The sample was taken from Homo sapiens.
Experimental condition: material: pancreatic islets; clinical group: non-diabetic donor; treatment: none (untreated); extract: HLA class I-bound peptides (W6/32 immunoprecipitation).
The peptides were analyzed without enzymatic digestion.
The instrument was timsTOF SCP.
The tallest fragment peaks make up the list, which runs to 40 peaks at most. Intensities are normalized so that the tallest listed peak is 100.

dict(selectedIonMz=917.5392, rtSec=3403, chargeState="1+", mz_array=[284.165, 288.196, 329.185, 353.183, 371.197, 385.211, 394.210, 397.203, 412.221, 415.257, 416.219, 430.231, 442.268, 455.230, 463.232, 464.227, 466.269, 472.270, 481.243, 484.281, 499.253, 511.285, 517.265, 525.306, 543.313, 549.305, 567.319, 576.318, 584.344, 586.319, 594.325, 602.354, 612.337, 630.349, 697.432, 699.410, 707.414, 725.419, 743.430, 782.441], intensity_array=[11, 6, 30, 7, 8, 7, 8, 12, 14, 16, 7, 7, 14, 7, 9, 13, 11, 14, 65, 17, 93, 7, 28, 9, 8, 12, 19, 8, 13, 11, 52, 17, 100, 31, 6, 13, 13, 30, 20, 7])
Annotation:
- 288.196: y3
- 329.185: b3
- 416.219: b4
- 517.265: b5
- 630.349: b6
- 743.430: b7
- 699.410: y7-H2O
- 499.253: b5-H2O
- 612.337: b6-H2O
- 725.419: b7-H2O
- 782.441: b8-H2O
- 602.354: a6
- 415.257: int STIL
- 430.231: int LQST
Likeliest peptide: SLQSTILGV 0.98
Formula: C40H72N10O14
Theoretical neutral mass: 916.5229 Da
Precursor error: +9.8 ppm
Explained intensity: 52%
Backbone bonds with an ion: 5 of 8
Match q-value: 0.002
Protein: Lon protease homolog 2, peroxisomal (LONP2, Q86WA8)
Location: 51-59
Measured neutral mass: 916.532 Da